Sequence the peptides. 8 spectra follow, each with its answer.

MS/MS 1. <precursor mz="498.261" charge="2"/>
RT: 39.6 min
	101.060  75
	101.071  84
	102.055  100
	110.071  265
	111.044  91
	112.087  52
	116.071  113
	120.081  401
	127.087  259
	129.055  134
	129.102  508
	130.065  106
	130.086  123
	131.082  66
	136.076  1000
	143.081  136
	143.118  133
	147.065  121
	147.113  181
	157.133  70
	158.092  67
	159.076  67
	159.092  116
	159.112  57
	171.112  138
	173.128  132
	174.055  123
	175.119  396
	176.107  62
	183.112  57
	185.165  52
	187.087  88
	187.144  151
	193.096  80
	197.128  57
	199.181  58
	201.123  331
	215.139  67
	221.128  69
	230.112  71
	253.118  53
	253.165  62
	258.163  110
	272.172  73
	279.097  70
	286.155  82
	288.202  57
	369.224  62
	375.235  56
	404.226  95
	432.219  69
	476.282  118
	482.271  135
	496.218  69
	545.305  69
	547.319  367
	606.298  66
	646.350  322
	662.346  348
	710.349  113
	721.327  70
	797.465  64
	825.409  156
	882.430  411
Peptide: LGYDATSIR [near certain]
Assigned peaks: Imm-Y at 136.076; y8 at 882.430; y1 at 175.119; y5 at 547.319; y6 at 662.346; y7 at 825.409; b2 at 171.112; a2 at 143.118; y4 at 476.282; y1-NH3 at 158.092; y2 at 288.202; y3 at 375.235; Imm-R-NH3 at 112.087

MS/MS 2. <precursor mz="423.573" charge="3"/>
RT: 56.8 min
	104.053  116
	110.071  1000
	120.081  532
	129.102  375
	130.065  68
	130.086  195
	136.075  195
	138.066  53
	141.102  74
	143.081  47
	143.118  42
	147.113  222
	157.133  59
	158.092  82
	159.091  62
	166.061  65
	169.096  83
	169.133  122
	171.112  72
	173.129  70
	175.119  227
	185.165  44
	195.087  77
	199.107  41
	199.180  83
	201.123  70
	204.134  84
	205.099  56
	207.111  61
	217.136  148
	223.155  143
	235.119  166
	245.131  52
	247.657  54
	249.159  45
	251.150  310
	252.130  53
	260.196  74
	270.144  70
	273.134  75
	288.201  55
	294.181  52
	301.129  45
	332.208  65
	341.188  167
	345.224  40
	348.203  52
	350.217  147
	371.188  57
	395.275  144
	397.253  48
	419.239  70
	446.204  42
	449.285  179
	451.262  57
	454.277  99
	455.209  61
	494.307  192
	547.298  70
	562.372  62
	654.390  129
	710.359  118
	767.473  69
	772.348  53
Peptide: TPATMLSLLHGK [near certain]
Assigned peaks: Imm-H at 110.071; y1-H2O at 129.102; y1 at 147.113; y1-NH3 at 130.086; y3 at 341.188; y6 at 654.390; Imm-M at 104.053; y4 at 454.277; y2 at 204.134; a2 at 171.112; b3 at 270.144; y7 at 767.473; internal SLLH at 451.262; b4 at 371.188; b3-H2O at 252.130; b2 at 199.107

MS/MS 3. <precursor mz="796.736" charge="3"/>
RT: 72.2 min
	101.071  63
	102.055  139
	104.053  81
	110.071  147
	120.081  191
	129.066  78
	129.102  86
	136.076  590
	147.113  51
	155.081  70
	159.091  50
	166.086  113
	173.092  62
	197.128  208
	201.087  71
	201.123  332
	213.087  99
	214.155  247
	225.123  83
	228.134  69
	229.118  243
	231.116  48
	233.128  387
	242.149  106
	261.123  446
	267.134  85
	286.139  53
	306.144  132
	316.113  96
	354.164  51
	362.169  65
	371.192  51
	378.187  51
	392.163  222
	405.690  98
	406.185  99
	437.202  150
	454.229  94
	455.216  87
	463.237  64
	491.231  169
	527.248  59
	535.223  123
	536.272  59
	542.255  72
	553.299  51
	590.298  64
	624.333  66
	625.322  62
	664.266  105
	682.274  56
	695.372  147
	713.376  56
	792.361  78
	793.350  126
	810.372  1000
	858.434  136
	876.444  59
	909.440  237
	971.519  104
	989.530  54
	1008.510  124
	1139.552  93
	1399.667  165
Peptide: QIETVAAYLPYMVVPGNHEEK [near certain]
Assigned peaks: y7 at 810.372; Imm-Y at 136.076; internal PY at 261.123; internal PY-CO at 233.128; internal TV at 201.123; a2 at 214.155; y8 at 909.440; internal PYM at 392.163; internal VP at 197.128; internal PYMV at 491.231; y12 at 1399.667; b7-H2O at 695.372; Imm-H at 110.071; Imm-E at 102.055; b8-H2O at 858.434; internal AAY at 306.144; y7-NH3 at 793.350; y9 at 1008.510; internal PGNHE at 535.223; b2 at 242.149; internal PGNHEE at 664.266; b9-H2O at 971.519; internal PGNH at 406.185; y7^2 at 405.690; b4-H2O at 454.229; y10 at 1139.552; b4-NH3 at 455.216; y1-H2O at 129.102; b2-NH3 at 225.123; Imm-M at 104.053; y7-H2O at 792.361; y4 at 542.255; internal PG at 155.081; b6-H2O at 624.333; internal PYMVV at 590.298; a1 at 101.071; b6-NH3 at 625.322; b8 at 876.444; b7 at 713.376; b9 at 989.530; b5-H2O at 553.299; b3-NH3 at 354.164; b3 at 371.192; y1 at 147.113; internal MV at 231.116

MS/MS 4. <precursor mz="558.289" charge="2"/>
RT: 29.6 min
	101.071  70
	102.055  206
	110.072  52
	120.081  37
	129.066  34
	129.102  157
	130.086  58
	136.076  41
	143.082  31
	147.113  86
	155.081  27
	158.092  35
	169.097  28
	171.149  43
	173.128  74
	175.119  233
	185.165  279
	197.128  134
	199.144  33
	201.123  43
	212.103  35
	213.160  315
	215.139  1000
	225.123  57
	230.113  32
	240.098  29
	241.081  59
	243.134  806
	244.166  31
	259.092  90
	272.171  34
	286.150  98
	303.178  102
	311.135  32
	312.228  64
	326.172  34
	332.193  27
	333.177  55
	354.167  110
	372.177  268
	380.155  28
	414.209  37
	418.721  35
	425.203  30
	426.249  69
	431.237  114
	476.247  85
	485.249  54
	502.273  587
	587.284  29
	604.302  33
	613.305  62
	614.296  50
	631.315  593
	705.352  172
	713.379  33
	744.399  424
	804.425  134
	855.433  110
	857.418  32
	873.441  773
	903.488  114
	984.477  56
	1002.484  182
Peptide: LEELEAQQR [near certain]
Assigned peaks: a2 at 215.139; b2 at 243.134; y7 at 873.441; y5 at 631.315; y4 at 502.273; y6 at 744.399; b3 at 372.177; y1 at 175.119; Imm-E at 102.055; y8 at 1002.484; y3 at 431.237; b3-H2O at 354.167; y7-H2O at 855.433; y2 at 303.178; y2-NH3 at 286.150; internal EE at 259.092; Imm-Q at 101.071; y5-H2O at 613.305; internal EE-H2O at 241.081; b2-H2O at 225.123; y8-H2O at 984.477; y4-NH3 at 485.249; y3-NH3 at 414.209; y1-NH3 at 158.092

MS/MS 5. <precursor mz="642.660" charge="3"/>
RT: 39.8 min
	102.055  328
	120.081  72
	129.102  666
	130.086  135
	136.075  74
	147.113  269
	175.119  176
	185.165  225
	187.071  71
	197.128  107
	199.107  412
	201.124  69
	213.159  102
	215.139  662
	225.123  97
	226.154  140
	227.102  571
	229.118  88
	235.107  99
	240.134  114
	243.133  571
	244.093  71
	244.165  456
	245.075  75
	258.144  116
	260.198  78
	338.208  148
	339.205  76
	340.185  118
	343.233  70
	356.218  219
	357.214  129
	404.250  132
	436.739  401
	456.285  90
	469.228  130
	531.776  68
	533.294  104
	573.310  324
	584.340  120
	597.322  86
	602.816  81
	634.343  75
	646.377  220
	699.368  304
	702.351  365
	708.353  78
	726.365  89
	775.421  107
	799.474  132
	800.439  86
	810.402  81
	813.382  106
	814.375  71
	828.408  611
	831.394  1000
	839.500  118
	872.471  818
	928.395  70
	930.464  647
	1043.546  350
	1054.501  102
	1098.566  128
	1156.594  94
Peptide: KLDVGADEPEPELEKEK [near certain]
Assigned peaks: y7 at 872.471; y1-H2O at 129.102; b8 at 828.408; y7^2 at 436.739; Imm-E at 102.055; b7 at 699.368; y1 at 147.113; y5 at 646.377; y1-NH3 at 130.086; y3 at 404.250; internal EPEL at 469.228; b3 at 357.214; y9 at 1098.566; b6 at 584.340; b3-NH3 at 340.185; y2-H2O at 258.144; y6 at 775.421; y4 at 533.294; b10 at 1054.501; b4 at 456.285; internal PELEKE at 726.365; internal PELEK at 597.322; b8-H2O at 810.402; b3-H2O at 339.205; internal GAD at 244.093

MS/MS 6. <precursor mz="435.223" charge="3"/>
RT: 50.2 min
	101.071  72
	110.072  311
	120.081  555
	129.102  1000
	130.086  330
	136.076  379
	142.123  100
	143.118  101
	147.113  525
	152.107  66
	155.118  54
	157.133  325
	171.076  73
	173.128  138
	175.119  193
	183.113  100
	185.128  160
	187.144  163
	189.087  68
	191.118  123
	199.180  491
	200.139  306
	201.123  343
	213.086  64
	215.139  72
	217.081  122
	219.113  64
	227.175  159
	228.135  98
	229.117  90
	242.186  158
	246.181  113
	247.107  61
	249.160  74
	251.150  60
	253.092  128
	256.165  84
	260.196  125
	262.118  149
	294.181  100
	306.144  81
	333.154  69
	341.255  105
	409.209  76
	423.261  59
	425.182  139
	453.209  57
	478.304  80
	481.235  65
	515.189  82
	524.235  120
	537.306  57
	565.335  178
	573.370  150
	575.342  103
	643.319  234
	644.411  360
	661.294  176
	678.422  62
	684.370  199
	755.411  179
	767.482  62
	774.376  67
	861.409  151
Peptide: LTDLSIHDFDK [near certain]
Assigned peaks: y1-H2O at 129.102; Imm-F at 120.081; y1 at 147.113; y1-NH3 at 130.086; Imm-H at 110.072; y5 at 661.294; a2 at 187.144; y7 at 861.409; y4 at 524.235; internal HDFD at 515.189; y3 at 409.209; b2 at 215.139; y6 at 774.376; internal SIHD at 453.209

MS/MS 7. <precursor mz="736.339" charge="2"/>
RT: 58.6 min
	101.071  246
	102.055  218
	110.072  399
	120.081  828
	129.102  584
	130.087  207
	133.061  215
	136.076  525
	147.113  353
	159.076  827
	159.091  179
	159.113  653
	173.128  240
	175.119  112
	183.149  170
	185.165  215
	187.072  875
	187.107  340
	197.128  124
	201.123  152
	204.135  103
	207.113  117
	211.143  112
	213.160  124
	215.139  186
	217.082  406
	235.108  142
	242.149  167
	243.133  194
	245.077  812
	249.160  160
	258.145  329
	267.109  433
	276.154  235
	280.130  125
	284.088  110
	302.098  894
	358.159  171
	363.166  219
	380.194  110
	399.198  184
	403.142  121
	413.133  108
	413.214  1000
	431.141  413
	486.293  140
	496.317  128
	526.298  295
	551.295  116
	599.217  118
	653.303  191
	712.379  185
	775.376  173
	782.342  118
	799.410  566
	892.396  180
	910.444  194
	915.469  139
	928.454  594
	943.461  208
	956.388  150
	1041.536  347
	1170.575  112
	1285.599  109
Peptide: DADELESWIHEK [near certain]
Assigned peaks: y3 at 413.214; b3 at 302.098; b2 at 187.072; a2 at 159.076; internal DE at 245.077; y7 at 928.454; y1-H2O at 129.102; y6 at 799.410; internal HE at 267.109; b4 at 431.141; internal ES at 217.082; Imm-H at 110.072; y1 at 147.113; y8 at 1041.536; y2-H2O at 258.145; y4 at 526.298; y2 at 276.154; Imm-E at 102.055; y1-NH3 at 130.087; internal EL at 243.133; y7-H2O at 910.444; internal EL-CO at 215.139; y5 at 712.379; Imm-W at 159.091; internal DEL at 358.159; y9 at 1170.575; internal IHE at 380.194; b3-H2O at 284.088; y10 at 1285.599; b4-H2O at 413.133

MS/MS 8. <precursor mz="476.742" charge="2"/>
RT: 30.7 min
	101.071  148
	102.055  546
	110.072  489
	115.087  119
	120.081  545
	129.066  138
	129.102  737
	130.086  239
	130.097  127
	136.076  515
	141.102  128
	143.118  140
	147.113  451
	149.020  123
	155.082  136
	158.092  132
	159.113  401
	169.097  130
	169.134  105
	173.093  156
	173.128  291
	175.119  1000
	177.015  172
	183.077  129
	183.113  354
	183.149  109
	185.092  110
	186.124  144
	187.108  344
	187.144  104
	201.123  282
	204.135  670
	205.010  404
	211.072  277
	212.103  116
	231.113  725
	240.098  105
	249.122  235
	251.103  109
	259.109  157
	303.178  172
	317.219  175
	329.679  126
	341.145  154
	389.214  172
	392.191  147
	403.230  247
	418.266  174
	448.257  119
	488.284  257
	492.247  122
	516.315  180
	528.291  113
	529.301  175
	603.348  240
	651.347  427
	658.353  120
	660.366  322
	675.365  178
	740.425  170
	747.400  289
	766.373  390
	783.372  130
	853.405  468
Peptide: VSDYVVDR [near certain]
Assigned peaks: y1 at 175.119; Imm-Y at 136.076; y7 at 853.405; y5 at 651.347; a2 at 159.113; y6 at 766.373; b2 at 187.108; y4 at 488.284; y3 at 389.214; y1-NH3 at 158.092; b2-H2O at 169.097

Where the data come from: This one is from Drosophila melanogaster. Protease for the digest: trypsin. MS/MS on Q Exactive, fragmentation by HCD.